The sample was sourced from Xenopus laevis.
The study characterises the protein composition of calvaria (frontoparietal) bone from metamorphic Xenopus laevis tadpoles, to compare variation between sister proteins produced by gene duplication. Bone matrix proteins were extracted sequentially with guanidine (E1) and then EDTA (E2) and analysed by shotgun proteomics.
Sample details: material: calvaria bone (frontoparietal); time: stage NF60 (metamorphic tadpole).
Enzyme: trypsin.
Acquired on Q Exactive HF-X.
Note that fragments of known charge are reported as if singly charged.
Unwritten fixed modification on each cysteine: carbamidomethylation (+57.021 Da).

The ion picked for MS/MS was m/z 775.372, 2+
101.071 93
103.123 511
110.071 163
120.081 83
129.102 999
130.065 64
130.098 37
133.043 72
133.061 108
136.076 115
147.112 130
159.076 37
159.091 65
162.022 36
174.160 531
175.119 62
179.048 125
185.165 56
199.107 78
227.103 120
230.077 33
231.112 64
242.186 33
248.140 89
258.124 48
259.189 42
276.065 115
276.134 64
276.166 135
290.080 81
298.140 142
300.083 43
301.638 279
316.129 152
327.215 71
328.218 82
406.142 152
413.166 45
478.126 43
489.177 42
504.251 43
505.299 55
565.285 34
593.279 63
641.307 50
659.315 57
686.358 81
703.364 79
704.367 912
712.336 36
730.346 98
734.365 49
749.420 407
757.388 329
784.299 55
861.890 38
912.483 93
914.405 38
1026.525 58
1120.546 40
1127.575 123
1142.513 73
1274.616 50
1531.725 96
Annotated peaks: [(101.071, "a1"), (120.081, "Imm-F"), (129.102, "y1-H2O"), (136.076, "Imm-Y"), (147.112, "y1"), (248.140, "a2"), (258.124, "b2-H2O"), (276.134, "b2"), (406.142, "b3-NH3"), (505.299, "y5"), (749.420, "y7"), (784.299, "b6-NH3"), (912.483, "y8"), (1026.525, "y9"), (1127.575, "y10"), (1274.616, "y11")]
Candidate: QFM[Oxidation]TNYPFSTAVK - 99%
Chemical formula: C71H104N16O21S | Calculated monoisotopic mass: 1548.7283 Da | Backbone bonds with an ion: 7 of 12 | From protein: Inactive serine protease 35 (prss35.S, A0A1L8G3L1) | Organism: Xenopus laevis | Precursor neutral mass: 1548.729 Da